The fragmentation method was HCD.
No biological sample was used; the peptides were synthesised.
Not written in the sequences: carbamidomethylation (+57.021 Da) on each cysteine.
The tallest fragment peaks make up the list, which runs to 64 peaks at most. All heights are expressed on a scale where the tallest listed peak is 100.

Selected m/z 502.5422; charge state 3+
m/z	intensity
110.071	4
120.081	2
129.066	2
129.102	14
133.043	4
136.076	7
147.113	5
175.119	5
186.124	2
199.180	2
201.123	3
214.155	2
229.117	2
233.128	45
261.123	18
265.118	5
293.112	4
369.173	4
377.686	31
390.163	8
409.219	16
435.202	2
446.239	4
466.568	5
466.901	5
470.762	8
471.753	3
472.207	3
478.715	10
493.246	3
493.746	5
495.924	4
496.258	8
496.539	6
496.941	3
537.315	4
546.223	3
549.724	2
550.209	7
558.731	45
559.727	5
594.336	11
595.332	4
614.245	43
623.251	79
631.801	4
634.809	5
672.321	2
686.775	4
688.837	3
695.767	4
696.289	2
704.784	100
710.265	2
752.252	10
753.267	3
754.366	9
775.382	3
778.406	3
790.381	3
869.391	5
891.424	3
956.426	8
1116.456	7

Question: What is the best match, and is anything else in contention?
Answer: PYECSDCGKSFR (firm, 99%)

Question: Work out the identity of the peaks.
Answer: 175.119 y1, 409.219 y3, 537.315 y4, 594.336 y5, 754.366 y6, 377.686 y6(2+), 869.391 y7, 435.202 y7(2+), 956.426 y8, 478.715 y8(2+), 1116.456 y9, 558.731 y9(2+), 623.251 y10(2+), 704.784 y11(2+), 261.123 b2, 390.163 b3, 752.252 b6, 369.173 y6-NH3(2+), 549.724 y9-H2O(2+), 614.245 y10-H2O(2+), 233.128 a2, 496.539 precursor-H2O(3+), 186.124 internal GK, 265.118 internal YE-CO, 293.112 internal YE, 120.081 Imm-F, 133.043 Imm-C(cam), 136.076 Imm-Y

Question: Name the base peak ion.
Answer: Identity of m/z 704.784: y11(2+) - the last 11 residues (YECSDCGKSFR), charge 2+.

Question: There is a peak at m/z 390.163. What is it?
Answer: The peak at m/z 390.163 is the ion b3, which here means the first 3 residues (PYE), charge 1+.